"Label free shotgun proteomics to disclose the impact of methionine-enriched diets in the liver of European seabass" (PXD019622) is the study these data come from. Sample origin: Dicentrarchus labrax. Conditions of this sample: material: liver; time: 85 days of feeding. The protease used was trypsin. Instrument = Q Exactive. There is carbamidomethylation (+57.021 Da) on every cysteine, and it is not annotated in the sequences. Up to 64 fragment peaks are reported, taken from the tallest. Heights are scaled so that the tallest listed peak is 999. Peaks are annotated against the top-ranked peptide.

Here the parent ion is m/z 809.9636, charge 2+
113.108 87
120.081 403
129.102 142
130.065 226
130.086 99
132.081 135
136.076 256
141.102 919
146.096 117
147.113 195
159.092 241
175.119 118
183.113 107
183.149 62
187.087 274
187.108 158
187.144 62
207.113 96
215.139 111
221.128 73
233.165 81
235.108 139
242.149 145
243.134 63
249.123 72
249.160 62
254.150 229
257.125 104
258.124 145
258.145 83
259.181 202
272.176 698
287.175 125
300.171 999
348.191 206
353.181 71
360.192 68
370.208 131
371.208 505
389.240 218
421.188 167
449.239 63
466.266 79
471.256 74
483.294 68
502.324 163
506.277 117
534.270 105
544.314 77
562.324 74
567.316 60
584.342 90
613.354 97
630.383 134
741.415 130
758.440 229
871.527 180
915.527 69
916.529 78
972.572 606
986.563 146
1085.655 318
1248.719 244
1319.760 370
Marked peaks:
300.171 → b(2)
272.176 → a(2)
972.572 → y(8)
371.208 → b(3)
1319.760 → y(11)
1085.655 → y(9)
136.076 → imm(Y)
1248.719 → y(10)
159.092 → imm(W)
758.440 → y(6)
389.240 → y(3)
348.191 → internal AYL
147.113 → y(1)
871.527 → y(7)
421.188 → internal WAY
502.324 → y(4)
242.149 → internal IQ
258.124 → internal WA
129.102 → y(1)-H2O
235.108 → internal AY
630.383 → y(5)
370.208 → internal IQQ
741.415 → y(6)-NH3
506.277 → a(4)
215.139 → internal LT
534.270 → b(4)
257.125 → internal QQ
130.086 → y(1)-NH3
613.354 → y(5)-NH3
207.113 → internal AY-CO
258.145 → y(2)-H2O
471.256 → internal TIQQ
483.294 → internal IQQL
243.134 → internal LE
449.239 → internal AYLT
187.144 → internal LT-CO
Best candidate: LWAYLTIQQLLEK [confident]
Mods: none | Share of listed intensity explained: 64% | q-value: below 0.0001 | Observed mass: 1617.913 Da | Order not fixed by the main ion series: L1-W2, L11-E12